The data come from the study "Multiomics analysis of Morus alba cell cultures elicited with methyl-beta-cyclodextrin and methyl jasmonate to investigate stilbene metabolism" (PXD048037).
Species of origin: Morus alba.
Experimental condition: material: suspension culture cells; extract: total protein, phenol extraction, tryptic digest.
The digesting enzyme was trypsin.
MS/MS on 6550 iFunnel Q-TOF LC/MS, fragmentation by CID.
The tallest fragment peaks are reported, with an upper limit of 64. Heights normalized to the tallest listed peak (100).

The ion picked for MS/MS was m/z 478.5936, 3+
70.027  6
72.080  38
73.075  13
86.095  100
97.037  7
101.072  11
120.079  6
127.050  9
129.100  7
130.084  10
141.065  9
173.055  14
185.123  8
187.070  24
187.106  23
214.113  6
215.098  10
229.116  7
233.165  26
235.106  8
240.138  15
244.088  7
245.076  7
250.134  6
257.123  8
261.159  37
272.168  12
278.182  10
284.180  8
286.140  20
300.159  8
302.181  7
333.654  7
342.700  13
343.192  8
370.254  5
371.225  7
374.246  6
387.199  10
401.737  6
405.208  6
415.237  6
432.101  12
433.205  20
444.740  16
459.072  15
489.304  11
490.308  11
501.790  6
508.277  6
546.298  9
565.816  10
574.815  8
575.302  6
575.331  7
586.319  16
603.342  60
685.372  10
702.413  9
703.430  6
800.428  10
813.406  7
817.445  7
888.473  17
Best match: GDLFLADVNTQLK - 99%
Mods: none; Calculated monoisotopic mass: 1432.7562 Da; Mass error: +1.9 ppm; Matched intensity: 60%; Cleavages seen: 8 of 12; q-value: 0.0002; Protein match: Mitochondrial outer membrane protein porin of 34 kDa (L484_001516, W9QZM5); Location: 49-61; Precursor neutral mass: 1432.759 Da; Order taken from the database: G1-D2, T10-K13
Peak labels:
m/z 489.304: y4
m/z 603.342: y5
m/z 302.181: y5++
m/z 702.413: y6
m/z 817.445: y7
m/z 888.473: y8
m/z 444.740: y8++
m/z 574.815: y10++
m/z 173.055: b2
m/z 286.140: b3
m/z 433.205: b4
m/z 546.298: b5
m/z 130.084: y1-NH3
m/z 371.225: y3-NH3
m/z 586.319: y5-NH3
m/z 342.700: y6-H2O++
m/z 343.192: y6-NH3++
m/z 565.816: y10-H2O++
m/z 813.406: b8-H2O
m/z 187.070: int. AD
m/z 229.116: int. DL
m/z 233.165: int. LF-CO
m/z 261.159: int. LF
m/z 72.080: V immonium
m/z 86.095: L/I immonium
m/z 120.079: F immonium